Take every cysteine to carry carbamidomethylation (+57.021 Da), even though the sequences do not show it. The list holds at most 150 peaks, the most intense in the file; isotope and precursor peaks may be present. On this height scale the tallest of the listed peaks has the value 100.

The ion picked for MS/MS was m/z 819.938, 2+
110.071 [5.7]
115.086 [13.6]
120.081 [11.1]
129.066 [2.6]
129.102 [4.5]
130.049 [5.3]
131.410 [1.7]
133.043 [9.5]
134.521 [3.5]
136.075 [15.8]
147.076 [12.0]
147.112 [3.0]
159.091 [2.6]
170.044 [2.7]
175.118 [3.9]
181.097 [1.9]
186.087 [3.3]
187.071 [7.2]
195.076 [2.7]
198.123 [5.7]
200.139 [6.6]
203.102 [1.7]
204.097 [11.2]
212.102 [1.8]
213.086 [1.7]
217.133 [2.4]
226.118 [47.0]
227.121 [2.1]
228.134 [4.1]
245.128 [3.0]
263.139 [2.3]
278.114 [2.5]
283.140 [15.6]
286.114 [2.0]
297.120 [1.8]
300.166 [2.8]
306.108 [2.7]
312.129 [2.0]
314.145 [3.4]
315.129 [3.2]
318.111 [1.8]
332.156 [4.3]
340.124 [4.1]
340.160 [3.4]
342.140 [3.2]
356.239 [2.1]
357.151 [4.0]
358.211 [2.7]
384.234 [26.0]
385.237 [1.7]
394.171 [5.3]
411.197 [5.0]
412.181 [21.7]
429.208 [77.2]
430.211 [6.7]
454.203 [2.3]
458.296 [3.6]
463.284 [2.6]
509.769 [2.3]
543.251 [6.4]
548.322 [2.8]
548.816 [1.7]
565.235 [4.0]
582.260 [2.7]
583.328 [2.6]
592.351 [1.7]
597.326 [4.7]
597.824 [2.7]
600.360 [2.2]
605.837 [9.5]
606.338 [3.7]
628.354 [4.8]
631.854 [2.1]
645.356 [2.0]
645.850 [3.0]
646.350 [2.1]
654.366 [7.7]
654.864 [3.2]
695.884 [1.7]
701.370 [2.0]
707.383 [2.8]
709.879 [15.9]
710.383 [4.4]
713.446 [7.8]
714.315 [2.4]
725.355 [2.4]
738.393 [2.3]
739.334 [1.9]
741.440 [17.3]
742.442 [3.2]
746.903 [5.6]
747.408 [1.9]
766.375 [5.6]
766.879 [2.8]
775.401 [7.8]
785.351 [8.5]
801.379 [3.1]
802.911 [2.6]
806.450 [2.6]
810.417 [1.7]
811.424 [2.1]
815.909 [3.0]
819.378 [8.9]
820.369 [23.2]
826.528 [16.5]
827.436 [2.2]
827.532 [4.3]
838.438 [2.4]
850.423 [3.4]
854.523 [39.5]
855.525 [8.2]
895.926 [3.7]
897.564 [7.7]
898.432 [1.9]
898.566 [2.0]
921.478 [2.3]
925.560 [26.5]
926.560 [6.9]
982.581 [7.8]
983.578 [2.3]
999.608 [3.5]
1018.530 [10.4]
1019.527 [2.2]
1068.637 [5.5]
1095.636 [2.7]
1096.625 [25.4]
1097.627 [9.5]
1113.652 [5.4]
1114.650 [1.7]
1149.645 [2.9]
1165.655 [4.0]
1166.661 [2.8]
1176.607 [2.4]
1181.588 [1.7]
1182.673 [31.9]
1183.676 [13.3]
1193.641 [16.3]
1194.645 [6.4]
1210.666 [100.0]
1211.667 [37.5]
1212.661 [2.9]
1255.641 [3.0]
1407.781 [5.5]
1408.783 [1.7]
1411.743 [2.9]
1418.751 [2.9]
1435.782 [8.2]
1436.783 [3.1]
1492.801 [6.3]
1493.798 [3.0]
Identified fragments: 147.076: y1 +Q; 204.097: y2 +G; 332.156: y3 +Q; 429.208: y4 +P; 543.251: y5 +N; 714.315: y7 +GN; 785.351: y8 +A; 898.432: y9 +L; 1255.641: y12 +PFL; 1411.743: y13 +R; 228.134: b2 +NL; 384.234: b3 +R; 628.354: b5 +PF; 741.440: b6 +L; 854.523: b7 +L; 925.560: b8 +A; 463.284: b8++; 982.581: b9 +G; 1096.625: b10 +N; 548.816: b10++; 1210.666: b11 +N; 605.837: b11++; 654.366: b12++ +P; 1435.782: b13 +Q; 1492.801: b14 +G; 746.903: b14++; 129.066: y1-H2O; 130.049: y1-NH3; 186.087: y2-H2O; 187.071: y2-NH3; 314.145: y3-H2O; 315.129: y3-NH3; 411.197: y4-H2O; 412.181: y4-NH3; 1193.641: b11-NH3; 597.326: b11-NH3++; 645.356: b12-H2O++; 645.850: b12-NH3++; 1418.751: b13-NH3; 709.879: b13-NH3++; 738.393: b14-NH3++; 200.139: a2; 356.239: a3; 600.360: a5; 713.446: a6; 826.528: a7; 897.564: a8; 1182.673: a11; 1407.781: a13; 811.424: prec-NH3++; 198.123: internal PQ-CO; 212.102: internal NP; 217.133: internal PF-CO; 226.118: internal PQ; 245.128: internal PF; 283.140: internal PQG; 286.114: internal GNN; 340.160: internal NPQ; 357.151: internal AGNN; 358.211: internal PFL; 454.203: internal NNPQ; 120.081: imm. F; 227.121: internal PQ isotope; 385.237: b3 isotope; 430.211: y4 isotope; 597.824: b11-NH3++ isotope; 606.338: b11++ isotope; 646.350: b12-NH3++ isotope; 654.864: b12++ isotope; 710.383: b13-NH3++ isotope; 742.442: b6 isotope; 747.408: b14++ isotope; 827.532: a7 isotope; 855.525: b7 isotope; 898.566: a8 isotope; 926.560: b8 isotope; 983.578: b9 isotope; 1097.627: b10 isotope; 1183.676: a11 isotope; 1194.645: b11-NH3 isotope; 1211.667: b11 isotope; 1212.661: b11 2nd isotope; 1408.783: a13 isotope; 1436.783: b13 isotope; 1493.798: b14 isotope
Proposed sequence: NLRPFLLAGNNPQGQ
Chance of being right: 50%
Lower-ranked matches: NLRPFLIAGNNPQGQ 50%
The I/L forms fit the peaks equally well.

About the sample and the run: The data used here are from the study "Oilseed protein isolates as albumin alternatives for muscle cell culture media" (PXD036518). Peptides were generated by digestion with trypsin. Note that the data were acquired on Orbitrap Exploris 480 with HCD fragmentation.